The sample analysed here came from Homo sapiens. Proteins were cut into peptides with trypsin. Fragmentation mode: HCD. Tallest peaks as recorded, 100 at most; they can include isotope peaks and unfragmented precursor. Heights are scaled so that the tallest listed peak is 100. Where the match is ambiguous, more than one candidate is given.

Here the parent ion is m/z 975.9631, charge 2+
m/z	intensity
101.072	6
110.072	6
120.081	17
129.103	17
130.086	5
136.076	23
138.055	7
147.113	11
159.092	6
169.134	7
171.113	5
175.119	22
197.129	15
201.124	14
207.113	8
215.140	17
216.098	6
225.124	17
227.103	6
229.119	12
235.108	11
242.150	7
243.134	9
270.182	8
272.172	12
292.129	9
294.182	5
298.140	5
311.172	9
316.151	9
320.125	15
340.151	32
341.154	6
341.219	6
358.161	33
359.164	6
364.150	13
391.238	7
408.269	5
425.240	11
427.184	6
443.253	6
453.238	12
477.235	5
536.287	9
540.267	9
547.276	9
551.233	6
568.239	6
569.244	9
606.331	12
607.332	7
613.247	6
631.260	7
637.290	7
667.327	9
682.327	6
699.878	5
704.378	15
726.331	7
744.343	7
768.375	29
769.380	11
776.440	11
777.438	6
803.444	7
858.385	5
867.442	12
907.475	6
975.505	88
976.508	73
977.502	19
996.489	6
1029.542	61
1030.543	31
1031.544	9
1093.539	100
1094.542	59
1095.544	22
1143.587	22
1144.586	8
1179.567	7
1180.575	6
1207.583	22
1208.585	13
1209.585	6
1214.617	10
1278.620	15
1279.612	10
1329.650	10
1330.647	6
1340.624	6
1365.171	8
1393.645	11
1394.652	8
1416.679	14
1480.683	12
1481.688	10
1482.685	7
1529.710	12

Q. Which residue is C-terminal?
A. Arginine, i.e. R.

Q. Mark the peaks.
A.
ion	m/z
y1	175.12
a2	215.14
b2-H2O	225.12
b2	243.13
int DLS-H2O	298.14
int DLS	316.15
b3-H2O	340.15
b3-H2O isotope	341.15
b3	358.16
b3 isotope	359.16
b4-H2O	453.24
y4	536.29
b5-H2O	540.27
y9++	547.28
y5	667.33
y6-CH4SO	704.38
b7-H2O	726.33
b7	744.34
y6	768.38
y6 isotope	769.38
y7-CH4SO	803.44
b8	858.39
y7	867.44
y8	996.49
y9-CH4SO	1029.54
y9-CH4SO isotope	1030.54
y9-CH4SO 2nd isotope	1031.54
y9	1093.54
y9 isotope	1094.54
y9 2nd isotope	1095.54
y10-CH4SO	1143.59
y10-CH4SO isotope	1144.59
y10	1207.58
y10 isotope	1208.59
y10 2nd isotope	1209.59
y11-CH4SO	1214.62
y11	1278.62
y12-CH4SO	1329.65
y12-CH4SO isotope	1330.65
y12	1393.65
y12 isotope	1394.65
y13-CH4SO	1416.68
y13	1480.68
y13 isotope	1481.69
y13 2nd isotope	1482.69

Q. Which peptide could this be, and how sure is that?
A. ELDLSDANPEVTMTM[Oxidation]LR [95%]

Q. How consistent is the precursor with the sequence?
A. The expected m/z is 975.9610, making the error +2.2 ppm.

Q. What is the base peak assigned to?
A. Ion: y9. m/z: 1093.539. Corresponds to the last 9 residues (PEVTMTMLR), charge 1+.

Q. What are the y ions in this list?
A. y1, y4, y5, y6, y7, y8, y9, y10, y11, y12 and y13.